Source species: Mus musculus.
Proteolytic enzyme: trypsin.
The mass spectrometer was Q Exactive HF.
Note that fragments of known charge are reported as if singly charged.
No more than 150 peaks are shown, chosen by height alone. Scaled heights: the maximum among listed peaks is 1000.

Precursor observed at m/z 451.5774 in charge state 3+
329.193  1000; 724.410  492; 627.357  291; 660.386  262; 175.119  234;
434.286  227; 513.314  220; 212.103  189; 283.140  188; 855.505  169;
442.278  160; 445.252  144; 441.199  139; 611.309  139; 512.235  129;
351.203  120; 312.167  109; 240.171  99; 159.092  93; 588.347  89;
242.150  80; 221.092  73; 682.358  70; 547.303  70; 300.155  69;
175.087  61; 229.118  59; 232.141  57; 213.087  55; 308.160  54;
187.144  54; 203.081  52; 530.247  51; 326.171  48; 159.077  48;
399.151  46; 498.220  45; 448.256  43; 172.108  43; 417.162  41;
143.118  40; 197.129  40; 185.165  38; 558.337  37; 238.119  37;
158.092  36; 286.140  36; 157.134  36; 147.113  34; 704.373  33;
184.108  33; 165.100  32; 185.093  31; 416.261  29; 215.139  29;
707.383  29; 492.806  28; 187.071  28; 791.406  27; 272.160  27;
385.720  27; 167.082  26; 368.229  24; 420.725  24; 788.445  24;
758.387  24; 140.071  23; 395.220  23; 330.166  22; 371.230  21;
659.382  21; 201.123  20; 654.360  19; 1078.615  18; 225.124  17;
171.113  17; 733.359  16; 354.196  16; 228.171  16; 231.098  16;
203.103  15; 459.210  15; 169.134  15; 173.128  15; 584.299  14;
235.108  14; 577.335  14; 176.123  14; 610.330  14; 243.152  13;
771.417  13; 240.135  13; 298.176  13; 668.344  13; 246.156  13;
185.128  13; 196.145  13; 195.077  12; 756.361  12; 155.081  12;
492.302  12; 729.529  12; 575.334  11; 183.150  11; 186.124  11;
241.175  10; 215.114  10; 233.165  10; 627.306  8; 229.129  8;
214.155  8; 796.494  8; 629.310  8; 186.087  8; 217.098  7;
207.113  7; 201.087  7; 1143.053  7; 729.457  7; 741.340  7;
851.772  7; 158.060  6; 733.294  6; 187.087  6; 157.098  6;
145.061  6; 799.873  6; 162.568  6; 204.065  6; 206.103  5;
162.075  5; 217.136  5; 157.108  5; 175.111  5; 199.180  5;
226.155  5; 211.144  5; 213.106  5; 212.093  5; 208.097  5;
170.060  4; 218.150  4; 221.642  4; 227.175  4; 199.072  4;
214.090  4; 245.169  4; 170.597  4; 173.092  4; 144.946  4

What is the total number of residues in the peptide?
Peptide length = 13 residues.

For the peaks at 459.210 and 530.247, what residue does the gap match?
Gap: 71.037 | Match: alanine (A) | Residue mass: 71.037

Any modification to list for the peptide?
No reportable modification.

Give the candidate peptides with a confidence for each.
{"ETIDAVPNAIPGR": 0.99}

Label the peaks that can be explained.
143.118 -> int AV-28, 155.081 -> int PG, 157.108 -> y1-18, 157.134 -> int AI-28, 158.092 -> y1-17, 159.077 -> int DA-28, 165.100 -> y3^2+, 169.134 -> int VP-28, 171.113 -> int AV, 175.119 -> y1, 176.123 -> y1 M+1, 183.150 -> int IP-28, 184.108 -> int PN-28, 185.128 -> int AI, 186.087 -> int NA, 187.071 -> int DA, 187.144 -> int TI-28, 197.129 -> int VP, 201.123 -> int ID-28, 203.103 -> a2, 211.144 -> int IP, 212.103 -> int PN, 213.087 -> b2-18, 213.106 -> int PN M+1, 214.090 -> b2-18 M+1, 215.114 -> y2-17, 215.139 -> int TI, 221.642 -> y4^2+, 229.118 -> int ID, 231.098 -> b2, 232.141 -> y2, 283.140 -> int PNA, 286.140 -> int DAV, 300.155 -> int IDA, 312.167 -> y3-17, 326.171 -> b3-18, 329.193 -> y3, 330.166 -> int TID, 354.196 -> y7-17^2+, 441.199 -> b4-18, 442.278 -> y4, 459.210 -> b4, 512.235 -> b5-18, 513.314 -> y5, 530.247 -> b5, 610.330 -> y6-17, 611.309 -> b6-18, 627.357 -> y6, 629.310 -> b6, 707.383 -> y7-17, 724.410 -> y7

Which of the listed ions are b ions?
b2, b4, b5 and b6.

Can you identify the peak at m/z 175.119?
At m/z 175.119 the ion is y1, which denotes the last residue (R), charge 1+.

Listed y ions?
y1, y2, y3, y4, y5, y6 and y7.